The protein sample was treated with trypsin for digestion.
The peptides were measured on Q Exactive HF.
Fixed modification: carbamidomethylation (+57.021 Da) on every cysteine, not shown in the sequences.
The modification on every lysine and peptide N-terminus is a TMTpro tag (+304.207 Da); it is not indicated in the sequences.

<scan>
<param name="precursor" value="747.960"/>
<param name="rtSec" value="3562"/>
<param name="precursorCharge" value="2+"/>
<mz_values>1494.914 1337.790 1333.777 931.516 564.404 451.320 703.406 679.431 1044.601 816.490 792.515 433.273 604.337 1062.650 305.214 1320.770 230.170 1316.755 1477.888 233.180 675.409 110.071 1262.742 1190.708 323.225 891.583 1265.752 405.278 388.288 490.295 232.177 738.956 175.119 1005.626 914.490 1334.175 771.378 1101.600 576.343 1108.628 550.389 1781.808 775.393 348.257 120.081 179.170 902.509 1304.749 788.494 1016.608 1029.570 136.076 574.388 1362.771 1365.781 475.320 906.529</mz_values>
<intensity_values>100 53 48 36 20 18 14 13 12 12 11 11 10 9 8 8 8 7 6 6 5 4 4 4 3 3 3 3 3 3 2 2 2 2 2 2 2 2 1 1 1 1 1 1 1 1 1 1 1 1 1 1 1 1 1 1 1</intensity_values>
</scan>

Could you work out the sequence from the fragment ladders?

The neutral mass calculated from the precursor m/z 747.960 and charge 2+ is 1493.905 Da.

y ions in order from the C-terminus, measured from water plus a proton (19.018):
y1 451.320: +432.302 = K(+304.21)
y2 564.404: +113.084 = L/I
y3 679.431: +115.027 = D
y4 792.515: +113.084 = L/I
y5 891.583: +99.068 = V
y6 1005.626: +114.043 = N
y7 1062.650: +57.024 = G
Interval from the last y ion to the full peptide (MH+): 432.26 = Q with the terminal +304.21

b ions in order from the N-terminus, measured from a proton (1.007):
b1 433.273: +432.266 = Q with the terminal +304.21
b2 490.295: +57.022 = G
b3 604.337: +114.042 = N
b4 703.406: +99.069 = V
b5 816.490: +113.084 = L/I
b6 931.516: +115.026 = D
b7 1044.601: +113.085 = L/I
From the final b ion to the full peptide (MH+, water subtracted): 432.30 = K(+304.21)

The peptide in the match is QGNVLDIK, at 1493.906 Da by calculation. The mass differences alone cannot distinguish L from I.

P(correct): 0.99
Fragment matches:
305.214: whole tag
405.278: a1
433.273: b1
451.320: y1
490.295: b2
564.404: y2
576.343: a3
604.337: b3
675.409: a4
679.431: y3
703.406: b4
738.956: precursor-18(2+)
788.494: a5
792.515: y4
816.490: b5
891.583: y5
914.490: b6-17
931.516: b6
1005.626: y6
1016.608: a7
1044.601: b7
1062.650: y7
1494.914: precursor